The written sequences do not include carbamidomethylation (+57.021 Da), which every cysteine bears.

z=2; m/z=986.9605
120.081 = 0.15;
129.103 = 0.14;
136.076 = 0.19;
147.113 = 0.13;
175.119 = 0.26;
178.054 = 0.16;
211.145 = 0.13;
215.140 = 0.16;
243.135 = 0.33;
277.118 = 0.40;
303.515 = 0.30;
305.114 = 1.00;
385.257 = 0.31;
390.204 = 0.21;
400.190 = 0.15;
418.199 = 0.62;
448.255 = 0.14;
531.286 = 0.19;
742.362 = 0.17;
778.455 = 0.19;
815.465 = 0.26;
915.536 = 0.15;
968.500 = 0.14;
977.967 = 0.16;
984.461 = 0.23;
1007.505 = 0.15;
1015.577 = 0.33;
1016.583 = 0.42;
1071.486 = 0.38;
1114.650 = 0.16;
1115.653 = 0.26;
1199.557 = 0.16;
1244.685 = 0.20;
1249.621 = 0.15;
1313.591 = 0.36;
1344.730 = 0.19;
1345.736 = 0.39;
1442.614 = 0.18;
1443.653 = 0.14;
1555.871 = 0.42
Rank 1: (+42.01)-DFILENQSGNAFM(+15.99)TATR (more likely than not, 80%) / none of these (less likely, 20%)
Precursor neutral mass: 1971.906 Da
Annotation: b2 = 305.114 | b3 = 418.199 | a2 = 277.118 | y10 = 1071.486 | y12 = 1313.591 | int. LE = 243.135 | y1 = 175.119 | y9 = 984.461 | a3 = 390.204 | b4 = 531.286 | y13 = 1442.614 | y6 = 742.362 | int. LE-CO = 215.140 | parent-H2O++ = 977.967 | y11 = 1199.557 | immonium F = 120.081 | b3-H2O = 400.190 | y4 = 448.255

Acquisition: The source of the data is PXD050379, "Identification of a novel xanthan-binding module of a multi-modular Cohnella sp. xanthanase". Source species: Cohnella sp. A xanthan-degrading Cohnella sp. isolate from spoiled food thickener was grown on LB, glucose mineral medium or xanthan mineral medium. Culture supernatant secretomes (three biological replicates per medium) were compared by label-free proteomics to find xanthan-induced enzymes, leading to the xanthanase CspXan9 and its novel CBM66 xanthan-binding module. The digestion used trypsin. Spectra were recorded on Q Exactive HF using HCD fragmentation.